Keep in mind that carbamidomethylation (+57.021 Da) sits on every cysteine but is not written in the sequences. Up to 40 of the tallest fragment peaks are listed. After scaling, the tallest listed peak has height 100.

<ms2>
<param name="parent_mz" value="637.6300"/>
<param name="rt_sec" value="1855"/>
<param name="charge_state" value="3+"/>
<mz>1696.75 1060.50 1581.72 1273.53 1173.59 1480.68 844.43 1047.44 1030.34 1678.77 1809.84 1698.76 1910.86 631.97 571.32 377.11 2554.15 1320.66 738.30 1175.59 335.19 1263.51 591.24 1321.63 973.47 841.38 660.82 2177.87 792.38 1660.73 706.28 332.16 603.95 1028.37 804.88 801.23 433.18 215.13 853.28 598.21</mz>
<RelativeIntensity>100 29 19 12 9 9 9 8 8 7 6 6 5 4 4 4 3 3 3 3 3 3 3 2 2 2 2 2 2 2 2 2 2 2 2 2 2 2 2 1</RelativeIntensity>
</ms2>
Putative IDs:
#1 TIDTCFISESWHVTSK - 0.99
Share of listed intensity explained: 73% | Bond coverage: 11 of 15 | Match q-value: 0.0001 | Protein: Copper transport protein (PDIGIT_LOCUS8110, A0A9W4UFH1) | Protein positions: 52-67 | Species: Periconia digitata | Measured neutral mass: 1909.868 Da | Residues the ladder does not order: S10-W11, H12-V13, T14-K16
Fragment ions:
| m/z | ion |
|---|---|
| 1696.75 | y14 |
| 1060.50 | y9 |
| 1581.72 | y13 |
| 1173.59 | y10 |
| 1480.68 | y12 |
| 844.43 | y7 |
| 1678.77 | y14-H2O |
| 1809.84 | y15 |
| 631.97 | p-NH3 3+ |
| 571.32 | y5 |
| 377.11 | DTC internal |
| 1320.66 | y11 |
| 738.30 | b6 |
| 335.19 | y3 |
| 591.24 | b5 |
| 973.47 | y8 |
| 603.95 | y15 3+ |

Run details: The specimen is from Periconia digitata. Conditions of this sample: strain: Y3 (CNCM I-4278); material: mycelium. Proteolytic enzyme: trypsin. The mass spectrometer used for acquisition was timsTOF Pro.